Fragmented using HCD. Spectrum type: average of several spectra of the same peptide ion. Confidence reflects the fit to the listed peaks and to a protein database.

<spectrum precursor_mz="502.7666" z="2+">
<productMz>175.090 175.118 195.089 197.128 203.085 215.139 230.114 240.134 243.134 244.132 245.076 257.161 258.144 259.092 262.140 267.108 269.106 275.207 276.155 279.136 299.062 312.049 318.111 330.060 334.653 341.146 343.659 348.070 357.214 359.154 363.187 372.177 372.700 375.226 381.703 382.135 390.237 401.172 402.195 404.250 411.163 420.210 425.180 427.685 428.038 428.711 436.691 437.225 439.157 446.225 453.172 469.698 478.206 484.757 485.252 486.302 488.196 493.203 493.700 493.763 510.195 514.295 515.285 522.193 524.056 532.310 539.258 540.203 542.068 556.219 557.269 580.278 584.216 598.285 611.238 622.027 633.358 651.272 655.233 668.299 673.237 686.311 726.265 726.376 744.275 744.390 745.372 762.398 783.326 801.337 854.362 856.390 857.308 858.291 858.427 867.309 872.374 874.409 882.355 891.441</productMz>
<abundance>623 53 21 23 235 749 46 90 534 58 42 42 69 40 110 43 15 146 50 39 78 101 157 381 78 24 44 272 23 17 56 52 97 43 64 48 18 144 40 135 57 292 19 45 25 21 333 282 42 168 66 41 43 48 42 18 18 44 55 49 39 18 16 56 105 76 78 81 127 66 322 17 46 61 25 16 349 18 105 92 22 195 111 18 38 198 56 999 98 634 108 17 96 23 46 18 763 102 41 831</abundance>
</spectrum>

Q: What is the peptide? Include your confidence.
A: IEETQKEK 99%

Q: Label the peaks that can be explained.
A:
  215.14 a_2+
  243.13 b_2+
  258.14 y_2-H2O+
  276.16 y_2+
  341.15 int. ETQ-H2O
  359.15 int. ETQ
  372.18 b_3+
  372.70 y_6-H2O++
  381.70 y_6++
  404.25 y_3+
  446.23 y_7++
  488.20 int. EETQ
  493.76 prec-H2O++
  514.30 y_4-H2O+
  515.29 y_4-NH3+
  532.31 y_4+
  633.36 y_5+
  744.39 y_6-H2O+
  745.37 y_6-NH3+
  762.40 y_6+
  858.43 b_7+
  874.41 y_7-NH3+
  891.44 y_7+

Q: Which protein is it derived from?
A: Nucleoid-associated protein YbaB (ybaB, P0A8B5), residues 84 to 91.

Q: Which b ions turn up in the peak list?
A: b2, b3 and b7.